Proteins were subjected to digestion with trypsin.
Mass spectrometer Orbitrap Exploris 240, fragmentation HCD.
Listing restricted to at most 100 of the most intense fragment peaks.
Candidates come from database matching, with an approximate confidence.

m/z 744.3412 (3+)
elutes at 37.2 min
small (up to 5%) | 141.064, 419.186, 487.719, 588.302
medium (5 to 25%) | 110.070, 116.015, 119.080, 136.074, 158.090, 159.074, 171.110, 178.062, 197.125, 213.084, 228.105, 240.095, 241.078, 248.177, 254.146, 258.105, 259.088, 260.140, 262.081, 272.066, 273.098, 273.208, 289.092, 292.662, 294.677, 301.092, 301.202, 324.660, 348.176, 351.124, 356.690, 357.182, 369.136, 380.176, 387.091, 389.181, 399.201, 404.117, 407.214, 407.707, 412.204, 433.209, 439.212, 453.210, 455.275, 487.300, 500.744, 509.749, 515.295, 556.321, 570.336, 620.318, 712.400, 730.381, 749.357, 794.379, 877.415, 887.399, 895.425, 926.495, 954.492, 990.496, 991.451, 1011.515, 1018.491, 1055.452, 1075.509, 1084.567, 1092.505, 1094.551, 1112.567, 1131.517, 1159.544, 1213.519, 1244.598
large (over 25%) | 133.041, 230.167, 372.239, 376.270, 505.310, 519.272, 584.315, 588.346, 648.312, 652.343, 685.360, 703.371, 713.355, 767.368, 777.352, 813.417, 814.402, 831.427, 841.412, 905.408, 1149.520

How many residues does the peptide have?
15 amino acid residues.

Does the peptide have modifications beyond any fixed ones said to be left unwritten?
Yes, this peptide carries a TMT 6/10/11-plex tag on the N-terminus, oxidation on M3, carbamidomethylation on C10, oxidation on M13 and a TMT 6/10/11-plex tag on K15.

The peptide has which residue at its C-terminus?
Lysine, symbol K.

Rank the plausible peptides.
1. [TMT6plex]-AAM[Oxidation]EEQLGTC[Carbamidomethyl]QDM[Oxidation]EK[TMT6plex] (confidence 99%)

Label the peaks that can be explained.
133.041 C(cam) immonium; 230.167 whole tag; 273.208 a1; 301.202 b1; 372.239 b2; 376.270 y1; 404.117 internal C[Carbamidomethyl]QD; 439.212 y5-18(2+); 455.275 b3-64; 487.300 y2-18; 505.310 y2; 519.272 b3; 584.315 b4-64; 588.346 y3-64; 620.318 a4; 648.312 b4; 652.343 y3; 703.371 y4-64; 713.355 b5-64; 749.357 y4-18; 767.368 y4; 777.352 b5; 831.427 y5-64; 841.412 b6-64; 877.415 y5-18; 887.399 b6-18; 895.425 y5; 905.408 b6; 954.492 b7-64; 990.496 a7; 991.451 y6-64; 1011.515 b8-64; 1018.491 b7; 1055.452 y6; 1075.509 b8; 1092.505 y7-64; 1112.567 b9-64; 1149.520 y8-64; 1213.519 y8

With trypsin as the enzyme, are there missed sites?
Zero.